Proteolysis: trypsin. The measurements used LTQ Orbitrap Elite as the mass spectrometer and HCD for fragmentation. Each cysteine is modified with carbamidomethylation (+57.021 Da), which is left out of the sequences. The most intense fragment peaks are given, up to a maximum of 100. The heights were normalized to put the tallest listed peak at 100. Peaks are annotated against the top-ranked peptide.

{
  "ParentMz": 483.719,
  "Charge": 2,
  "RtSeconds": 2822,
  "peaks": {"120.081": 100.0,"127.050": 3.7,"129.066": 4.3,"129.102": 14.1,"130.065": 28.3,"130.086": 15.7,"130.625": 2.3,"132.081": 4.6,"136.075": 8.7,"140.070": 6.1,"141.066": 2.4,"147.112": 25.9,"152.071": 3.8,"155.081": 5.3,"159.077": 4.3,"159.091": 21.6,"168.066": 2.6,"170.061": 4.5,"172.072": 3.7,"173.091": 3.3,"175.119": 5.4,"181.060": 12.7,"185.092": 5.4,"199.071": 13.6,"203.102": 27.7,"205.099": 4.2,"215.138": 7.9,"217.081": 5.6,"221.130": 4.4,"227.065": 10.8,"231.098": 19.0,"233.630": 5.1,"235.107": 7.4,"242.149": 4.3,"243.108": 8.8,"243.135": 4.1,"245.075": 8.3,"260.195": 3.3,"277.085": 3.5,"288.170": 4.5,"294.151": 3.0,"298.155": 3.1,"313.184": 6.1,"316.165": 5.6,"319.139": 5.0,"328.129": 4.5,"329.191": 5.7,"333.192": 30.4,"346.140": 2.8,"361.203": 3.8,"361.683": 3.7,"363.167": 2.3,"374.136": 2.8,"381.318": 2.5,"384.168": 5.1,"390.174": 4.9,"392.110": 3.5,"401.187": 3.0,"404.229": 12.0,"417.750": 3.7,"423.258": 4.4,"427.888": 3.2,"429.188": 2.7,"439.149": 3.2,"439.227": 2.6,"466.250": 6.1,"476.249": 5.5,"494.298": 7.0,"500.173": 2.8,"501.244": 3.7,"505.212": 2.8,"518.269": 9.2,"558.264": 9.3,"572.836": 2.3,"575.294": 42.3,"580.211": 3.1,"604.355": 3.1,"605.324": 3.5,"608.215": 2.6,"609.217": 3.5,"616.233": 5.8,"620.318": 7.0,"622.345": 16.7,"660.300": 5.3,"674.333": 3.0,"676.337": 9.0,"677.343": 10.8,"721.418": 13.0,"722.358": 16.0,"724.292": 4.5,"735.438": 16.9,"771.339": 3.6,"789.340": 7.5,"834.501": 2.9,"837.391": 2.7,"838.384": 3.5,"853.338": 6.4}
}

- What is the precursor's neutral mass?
  The m/z less the proton mass (1.00728), all multiplied by 2, is 965.423 Da.

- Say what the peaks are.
  147.11: y1, 333.19: y2, 404.23: y3, 518.27: y4, 575.29: y5, 722.36: y6, 361.68: y6²⁺, 837.39: y7, 245.08: b2, 129.10: y1-H2O, 130.09: y1-NH3, 316.17: y2-NH3, 501.24: y4-NH3, 558.26: y5-NH3, 227.07: b2-H2O, 374.14: b3-H2O, 616.23: b6-H2O, 217.08: a2, 172.07: internal GN, 205.10: internal FG, 243.11: internal GNA, 319.14: internal FGN, 390.17: internal FGNA, 429.19: internal GNAW, 120.08: immonium F, 159.09: immonium W

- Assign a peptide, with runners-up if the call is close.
  EDFGNAWK, 99%